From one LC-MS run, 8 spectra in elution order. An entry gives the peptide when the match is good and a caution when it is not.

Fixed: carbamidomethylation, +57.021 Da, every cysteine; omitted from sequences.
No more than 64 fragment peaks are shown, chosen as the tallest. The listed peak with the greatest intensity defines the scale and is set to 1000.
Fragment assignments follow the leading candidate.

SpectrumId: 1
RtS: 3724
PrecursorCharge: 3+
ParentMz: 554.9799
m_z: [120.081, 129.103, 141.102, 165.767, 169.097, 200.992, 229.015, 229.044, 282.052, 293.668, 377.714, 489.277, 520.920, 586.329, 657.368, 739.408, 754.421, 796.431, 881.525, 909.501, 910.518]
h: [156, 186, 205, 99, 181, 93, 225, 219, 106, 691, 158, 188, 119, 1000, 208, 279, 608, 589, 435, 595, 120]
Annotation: 489.277 is y(5), 586.329 is y(6) +P, 293.668 is y(6) 2+, 657.368 is y(7) +A, 754.421 is y(8) +P, 377.714 is y(8) 2+, 739.408 is b(7), 796.431 is b(8) +G, 141.102 is int(PA-CO), 169.097 is int(PA)
Peptide: ASVRPLN(+0.98)GLPAPGGLSR (highly likely)
Modifications: deamidation on N7; Backbone bonds with an ion: 6 of 16; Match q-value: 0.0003; Observed mass: 1661.918 Da

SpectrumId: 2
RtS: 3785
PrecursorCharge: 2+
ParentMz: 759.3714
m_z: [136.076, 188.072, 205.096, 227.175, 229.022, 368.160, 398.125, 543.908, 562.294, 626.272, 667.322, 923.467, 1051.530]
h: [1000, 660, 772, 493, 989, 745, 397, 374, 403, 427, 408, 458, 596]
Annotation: 205.096 is y(1) +W, 368.160 is y(2) +Y, 227.175 is b(2) +IL, 923.467 is b(8), 1051.530 is b(9) +Q, 136.076 is imm Y
Peptide: ILHQTQDSQVYW (highly likely)
Modifications: none; Backbone bonds with an ion: 5 of 11; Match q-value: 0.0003; Observed mass: 1516.728 Da; Specificity: one end was not made by the enzyme

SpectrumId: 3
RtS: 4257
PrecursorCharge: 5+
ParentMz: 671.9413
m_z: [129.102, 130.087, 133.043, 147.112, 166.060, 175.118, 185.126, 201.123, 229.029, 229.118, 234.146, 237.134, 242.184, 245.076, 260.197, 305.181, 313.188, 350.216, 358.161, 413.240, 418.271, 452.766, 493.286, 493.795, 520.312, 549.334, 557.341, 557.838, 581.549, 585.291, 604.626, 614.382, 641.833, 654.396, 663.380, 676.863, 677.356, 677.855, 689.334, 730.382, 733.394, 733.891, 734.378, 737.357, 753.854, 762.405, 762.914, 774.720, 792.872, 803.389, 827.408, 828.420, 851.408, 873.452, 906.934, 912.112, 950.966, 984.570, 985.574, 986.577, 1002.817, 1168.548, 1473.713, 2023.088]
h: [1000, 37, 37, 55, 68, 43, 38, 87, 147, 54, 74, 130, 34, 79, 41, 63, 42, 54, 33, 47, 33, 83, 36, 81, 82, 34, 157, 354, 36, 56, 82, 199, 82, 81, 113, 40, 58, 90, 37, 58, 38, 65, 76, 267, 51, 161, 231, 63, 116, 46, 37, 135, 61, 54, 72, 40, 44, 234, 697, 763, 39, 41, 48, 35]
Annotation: 147.112 is y(1) +K, 260.197 is y(2) +L, 520.312 is y(4) +PY, 452.766 is y(7) 2+ +IRD, 689.334 is y(12) 2+, 753.854 is y(13) 2+ +E, 803.389 is y(14) 2+ +V, 1002.817 is y(27) 3+, 237.134 is b(2) +VH, 350.216 is b(3) +I, 730.382 is b(14) 2+, 129.102 is y(1)-H2O, 130.087 is y(1)-NH3, 242.184 is y(2)-H2O
Peptide: VHISSVTLEHLN(+0.98)GAYKVEEGDGDIRDPYLK (highly likely)
Modifications: deamidation on N12; Backbone bonds with an ion: 10 of 29; Observed mass: 3354.670 Da

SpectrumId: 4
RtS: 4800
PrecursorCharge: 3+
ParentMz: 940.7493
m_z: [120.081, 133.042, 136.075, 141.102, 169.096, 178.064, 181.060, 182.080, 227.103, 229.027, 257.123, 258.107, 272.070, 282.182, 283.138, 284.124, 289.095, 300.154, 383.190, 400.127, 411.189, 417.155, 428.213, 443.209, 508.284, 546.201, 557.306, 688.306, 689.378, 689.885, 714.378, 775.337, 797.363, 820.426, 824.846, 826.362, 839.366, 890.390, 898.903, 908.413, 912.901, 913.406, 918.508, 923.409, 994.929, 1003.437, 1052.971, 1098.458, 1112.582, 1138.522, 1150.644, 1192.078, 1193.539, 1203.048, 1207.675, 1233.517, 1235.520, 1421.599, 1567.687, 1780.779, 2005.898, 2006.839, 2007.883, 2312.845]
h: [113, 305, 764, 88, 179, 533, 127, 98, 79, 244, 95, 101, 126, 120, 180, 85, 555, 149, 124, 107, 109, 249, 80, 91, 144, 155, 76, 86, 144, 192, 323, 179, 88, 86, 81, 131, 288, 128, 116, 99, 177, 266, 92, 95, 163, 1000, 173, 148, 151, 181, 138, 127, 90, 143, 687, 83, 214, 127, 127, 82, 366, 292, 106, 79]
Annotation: 182.080 is y(1) +Y, 908.413 is y(6), 890.390 is y(14) 2+, 2005.898 is y(16) +PE, 1003.437 is y(16) 2+, 1052.971 is y(17) 2+ +V, 289.095 is b(2) +CQ, 417.155 is b(3) +Q, 546.201 is b(4) +E, 824.846 is y(12)-NH3 2+, 994.929 is y(16)-NH3 2+, 1193.539 is y(20)-H2O 2+, 272.070 is b(2)-NH3, 400.127 is b(3)-NH3, 797.363 is b(7)-H2O, 1780.779 is b(16)-NH3, 133.042 is a(1), 284.124 is int(PEG), 300.154 is int(EGL), 383.190 is int(VPEG), 428.213 is int(QEGL), 120.081 is imm F, 136.075 is imm Y
Peptide: CQQEGLVPEGGVEEERDHWQQFY (highly likely)
Modifications: only the fixed ones; Backbone bonds with an ion: 8 of 22; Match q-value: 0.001; Observed mass: 2819.226 Da; Specificity: one end was not made by the enzyme

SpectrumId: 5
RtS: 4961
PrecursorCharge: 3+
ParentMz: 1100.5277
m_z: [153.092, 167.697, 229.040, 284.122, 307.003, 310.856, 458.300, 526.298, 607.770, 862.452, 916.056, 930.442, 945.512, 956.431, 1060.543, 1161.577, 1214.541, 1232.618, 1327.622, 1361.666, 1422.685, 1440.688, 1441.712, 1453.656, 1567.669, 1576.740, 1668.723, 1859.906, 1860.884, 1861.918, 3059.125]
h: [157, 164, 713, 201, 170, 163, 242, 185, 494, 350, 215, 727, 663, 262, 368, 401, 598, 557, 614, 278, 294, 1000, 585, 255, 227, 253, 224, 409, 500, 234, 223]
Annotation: 945.512 is y(10), 1060.543 is y(11) +D, 1161.577 is y(12) +T, 1232.618 is y(13) +A, 1361.666 is y(14) +E, 1576.740 is y(17) +GSA, 1859.906 is y(20) +PEG, 930.442 is y(20) 2+, 956.431 is b(9), 1214.541 is b(11) +EE, 607.770 is b(11) 2+, 1327.622 is b(12) +L, 1440.688 is b(13) +L, 1422.685 is b(13)-H2O, 284.122 is int(PEG)
Peptide: LPHN(+0.98)ATTGYEELLPEGGSAEATDGSGTLQGGLR (more likely than not)
Observed mass: 3298.561 Da

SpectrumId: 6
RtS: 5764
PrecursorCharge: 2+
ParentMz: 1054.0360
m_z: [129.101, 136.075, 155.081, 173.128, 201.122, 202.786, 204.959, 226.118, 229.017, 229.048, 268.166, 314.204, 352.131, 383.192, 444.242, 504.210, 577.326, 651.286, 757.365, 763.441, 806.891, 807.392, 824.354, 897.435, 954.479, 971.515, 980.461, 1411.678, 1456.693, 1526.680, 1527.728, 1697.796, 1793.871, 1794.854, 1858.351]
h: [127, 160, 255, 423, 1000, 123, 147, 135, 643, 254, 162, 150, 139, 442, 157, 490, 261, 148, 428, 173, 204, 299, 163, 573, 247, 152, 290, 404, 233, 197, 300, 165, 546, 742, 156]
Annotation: 824.354 is y(7), 980.461 is y(8) +R, 1411.678 is y(12), 1526.680 is y(13) +D, 1793.871 is y(16) +PGL, 897.435 is y(16) 2+, 201.122 is b(2) +TV, 314.204 is b(3) +L, 954.479 is b(18)-H2O 2+, 173.128 is a(2), 268.166 is int(LPG), 383.192 is int(PGLD), 136.075 is imm Y
Peptide: TVLPGLDGFQVRPACSQVY (highly likely)
Modifications: only the fixed ones; Backbone bonds with an ion: 6 of 18; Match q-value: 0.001; Observed mass: 2106.057 Da; Specificity: one end was not made by the enzyme

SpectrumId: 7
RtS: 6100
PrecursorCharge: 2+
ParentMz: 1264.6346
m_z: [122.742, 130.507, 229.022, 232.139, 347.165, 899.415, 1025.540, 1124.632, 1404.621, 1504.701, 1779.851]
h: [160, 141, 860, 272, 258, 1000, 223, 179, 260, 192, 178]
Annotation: 232.139 is y(2) +GR, 347.165 is y(3) +N(+0.98), 899.415 is y(9), 1404.621 is y(14), 1124.632 is b(11)
Peptide: AGQTLQAELLVVYGADPGSPDVN(+0.98)GR (about even)
Observed mass: 2527.255 Da

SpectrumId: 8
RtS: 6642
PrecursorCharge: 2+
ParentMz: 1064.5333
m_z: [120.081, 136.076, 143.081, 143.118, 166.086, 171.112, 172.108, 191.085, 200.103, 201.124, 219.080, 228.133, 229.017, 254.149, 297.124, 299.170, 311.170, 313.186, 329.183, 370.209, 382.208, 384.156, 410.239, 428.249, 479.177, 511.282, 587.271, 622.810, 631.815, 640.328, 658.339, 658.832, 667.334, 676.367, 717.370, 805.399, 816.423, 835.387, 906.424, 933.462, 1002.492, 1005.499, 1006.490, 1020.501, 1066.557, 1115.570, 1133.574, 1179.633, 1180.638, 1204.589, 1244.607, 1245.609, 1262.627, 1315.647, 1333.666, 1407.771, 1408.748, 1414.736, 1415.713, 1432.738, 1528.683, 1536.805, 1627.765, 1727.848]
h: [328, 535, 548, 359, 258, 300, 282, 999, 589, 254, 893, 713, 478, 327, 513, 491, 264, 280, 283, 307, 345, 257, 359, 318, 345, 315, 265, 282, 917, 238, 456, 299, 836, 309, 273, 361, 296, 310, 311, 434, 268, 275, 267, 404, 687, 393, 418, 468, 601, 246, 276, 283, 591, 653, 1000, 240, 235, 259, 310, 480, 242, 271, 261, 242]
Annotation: 166.086 is y(1) +F, 297.124 is y(2) +M, 384.156 is y(3) +S, 171.112 is b(2) +GI, 228.133 is b(3) +G, 329.183 is b(4) +T, 428.249 is b(5) +V, 676.367 is b(7) +TF, 805.399 is b(8) +E, 933.462 is b(9) +Q, 1020.501 is b(10) +S, 1133.574 is b(11) +I, 1262.627 is b(12) +E, 1333.666 is b(13) +A, 1432.738 is b(14) +V, 311.170 is b(4)-H2O, 410.239 is b(5)-H2O, 511.282 is b(6)-H2O, 1002.492 is b(10)-H2O, 1115.570 is b(11)-H2O, 1244.607 is b(12)-H2O, 1245.609 is b(12)-NH3, 1315.647 is b(13)-H2O, 1414.736 is b(14)-H2O, 1415.713 is b(14)-NH3, 143.118 is a(2), 172.108 is int(QA-CO), 191.085 is int(SM-CO), 200.103 is int(QA), 201.124 is int(TV), 219.080 is int(SM), 299.170 is int(AVQ), 313.186 is int(QAI), 370.209 is int(AVQA), 120.081 is imm F
Peptide: GIGTVTFEQSIEAVQAISMF (almost certain)
Modifications: none; Backbone bonds with an ion: 15 of 19; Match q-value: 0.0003; Observed mass: 2127.052 Da; Specificity: one end was not made by the enzyme

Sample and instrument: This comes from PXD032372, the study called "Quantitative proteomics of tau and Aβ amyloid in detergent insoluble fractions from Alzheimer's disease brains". Taxonomy: Homo sapiens. Sample conditions: material: frontal cortex; clinical group: Alzheimer's disease. Digestion: trypsin. Measured on Orbitrap Eclipse (HCD).